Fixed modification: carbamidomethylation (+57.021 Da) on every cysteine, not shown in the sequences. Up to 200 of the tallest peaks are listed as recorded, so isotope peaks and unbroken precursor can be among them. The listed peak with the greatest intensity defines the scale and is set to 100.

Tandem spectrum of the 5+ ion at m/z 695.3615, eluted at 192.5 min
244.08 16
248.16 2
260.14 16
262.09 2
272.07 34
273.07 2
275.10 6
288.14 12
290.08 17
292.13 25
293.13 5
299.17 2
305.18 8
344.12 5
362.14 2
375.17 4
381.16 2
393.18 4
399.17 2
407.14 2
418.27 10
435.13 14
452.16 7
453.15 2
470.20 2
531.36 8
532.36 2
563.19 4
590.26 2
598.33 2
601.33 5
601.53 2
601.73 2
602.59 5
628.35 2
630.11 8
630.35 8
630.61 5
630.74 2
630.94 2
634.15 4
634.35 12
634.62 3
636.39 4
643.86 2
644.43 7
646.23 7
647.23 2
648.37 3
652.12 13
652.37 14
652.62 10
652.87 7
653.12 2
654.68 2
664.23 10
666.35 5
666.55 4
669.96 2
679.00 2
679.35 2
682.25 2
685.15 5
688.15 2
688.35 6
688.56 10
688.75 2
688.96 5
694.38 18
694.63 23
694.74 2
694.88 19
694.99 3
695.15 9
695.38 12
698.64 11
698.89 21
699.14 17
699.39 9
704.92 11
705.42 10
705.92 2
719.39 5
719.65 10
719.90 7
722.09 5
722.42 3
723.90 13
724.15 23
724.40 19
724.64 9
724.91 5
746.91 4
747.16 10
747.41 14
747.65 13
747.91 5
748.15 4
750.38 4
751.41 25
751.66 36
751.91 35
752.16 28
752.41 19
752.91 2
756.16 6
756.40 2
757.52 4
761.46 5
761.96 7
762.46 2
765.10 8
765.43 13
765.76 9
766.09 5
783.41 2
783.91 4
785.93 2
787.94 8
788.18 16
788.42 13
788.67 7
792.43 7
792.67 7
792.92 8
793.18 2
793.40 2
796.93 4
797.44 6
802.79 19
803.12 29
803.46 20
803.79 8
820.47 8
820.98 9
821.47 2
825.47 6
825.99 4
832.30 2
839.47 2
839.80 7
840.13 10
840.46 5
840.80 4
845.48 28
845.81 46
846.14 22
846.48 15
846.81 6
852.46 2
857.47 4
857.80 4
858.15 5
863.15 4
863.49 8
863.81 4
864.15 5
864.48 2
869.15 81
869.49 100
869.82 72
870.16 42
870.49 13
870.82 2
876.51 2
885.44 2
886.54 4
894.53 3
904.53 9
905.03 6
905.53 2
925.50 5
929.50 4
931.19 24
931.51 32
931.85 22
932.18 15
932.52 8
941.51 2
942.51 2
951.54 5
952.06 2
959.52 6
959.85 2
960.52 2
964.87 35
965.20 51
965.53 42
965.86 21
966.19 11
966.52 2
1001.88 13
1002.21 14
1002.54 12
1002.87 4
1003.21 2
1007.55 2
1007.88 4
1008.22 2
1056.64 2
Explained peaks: y2 +TK (248.16), y3 +G (305.18), y4 +L (418.27), y5 +L (531.36), y6 +L (644.43), y7 +L (757.52), y11^2 (636.39), y12^2 +H (704.92), y13^2 +L (761.46), y16^2 +GTQ (904.53), y19^3 +REA (722.09), y20^3 +E (765.10), y21^3 +L (802.79), y22^3 +Q (845.48), y23^3 +A (869.15), y24^3 +W (931.19), y25^3 +T (964.87), y26^3 +Q (1007.55), b2 +EC (290.08), b3 +Y (453.15), b5 +QT (682.25), b2-H2O (272.07), b3-H2O (435.13), b4-H2O (563.19), b5-H2O (664.23), a2 (262.09), int YQT-H2O (375.17), int YQT (393.18), int CYQ (452.16), b2-H2O iso1 (273.07), y5 iso1 (532.36), y12^2 iso1 (705.42), y12^2 iso2 (705.92), y19^3 iso1 (722.42), y13^2 iso1 (761.96), y13^2 iso2 (762.46), y20^3 iso1 (765.43), y20^3 iso2 (765.76), y20^3 iso3 (766.09), y21^3 iso1 (803.12), y21^3 iso2 (803.46), y21^3 iso3 (803.79), y22^3 iso1 (845.81), y22^3 iso2 (846.14), y22^3 iso3 (846.48), y23^3 iso1 (869.49), y23^3 iso2 (869.82), y23^3 iso3 (870.16), y16^2 iso1 (905.03), y16^2 iso2 (905.53), y25^3 iso1 (965.20), y25^3 iso2 (965.53), y25^3 iso3 (965.86), y26^3 iso1 (1007.88), y26^3 iso2 (1008.22)
Potential peptides: {"ECYQTWAQLEREAGTQLHRQTELLLLGTK": 0.99}
PTMs: only the fixed ones
Molecular formula: C151H242N44O48S
Theoretical neutral mass: 3471.7569 Da
Mass error: +4.1 ppm
Share of listed intensity explained: 45%
Cleavages seen: 19 of 28
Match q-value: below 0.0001
Neutral mass: 3471.771 Da
Stretches of unproven order: E1-C2, R11-A13, G14-Q16, R19-E22, T28-K29

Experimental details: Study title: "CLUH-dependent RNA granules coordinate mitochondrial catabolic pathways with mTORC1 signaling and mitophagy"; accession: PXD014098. Source species: Mus musculus. Conditions of this sample: material: primary hepatocytes; genotype: liver-specific Cluh knockout. Protease: trypsin. Fragmentation was carried out by HCD, with Q Exactive as the instrument.